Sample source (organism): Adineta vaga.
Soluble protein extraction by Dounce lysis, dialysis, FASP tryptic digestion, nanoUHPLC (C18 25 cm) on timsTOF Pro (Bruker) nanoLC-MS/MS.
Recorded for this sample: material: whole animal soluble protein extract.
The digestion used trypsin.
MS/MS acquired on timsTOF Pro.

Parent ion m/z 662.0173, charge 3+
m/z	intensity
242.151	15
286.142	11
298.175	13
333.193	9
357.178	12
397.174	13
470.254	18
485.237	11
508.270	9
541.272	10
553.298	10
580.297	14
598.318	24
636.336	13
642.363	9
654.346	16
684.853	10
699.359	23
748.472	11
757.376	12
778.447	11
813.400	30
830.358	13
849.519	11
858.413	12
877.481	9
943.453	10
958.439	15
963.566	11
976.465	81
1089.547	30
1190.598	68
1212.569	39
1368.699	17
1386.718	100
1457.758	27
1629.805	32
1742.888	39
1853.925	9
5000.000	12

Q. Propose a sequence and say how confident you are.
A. LQIGDAPVTIYNTQHWK
Estimated probability: 99%

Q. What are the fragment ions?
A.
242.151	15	b2
286.142	11	internal IGD
298.175	13	internal PVT
333.193	9	y2
357.178	12	internal IGDA
397.174	13	?
470.254	18	y3
485.237	11	?
508.270	9	?
541.272	10	?
553.298	10	?
580.297	14	y4-H2O
598.318	24	b6
636.336	13	y10-H2O²⁺
642.363	9	?
654.346	16	?
684.853	10	y11-H2O²⁺
699.359	23	y5
748.472	11	?
757.376	12	?
778.447	11	?
813.400	30	y6
830.358	13	?
849.519	11	?
858.413	12	?
877.481	9	b9-H2O
943.453	10	?
958.439	15	?
963.566	11	?
976.465	81	y7
1089.547	30	y8
1190.598	68	y9
1212.569	39	?
1368.699	17	?
1386.718	100	b13
1457.758	27	y12
1629.805	32	y14
1742.888	39	y15
1853.925	9	y16-NH3
5000.000	12	?

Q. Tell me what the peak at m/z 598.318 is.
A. What appears at m/z 598.318 is b6, namely the first 6 residues (LQIGDA), charge 1+.

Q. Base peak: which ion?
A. The ion observed at m/z 1386.718 is b13. It represents the first 13 residues (LQIGDAPVTIYNT), charge 1+.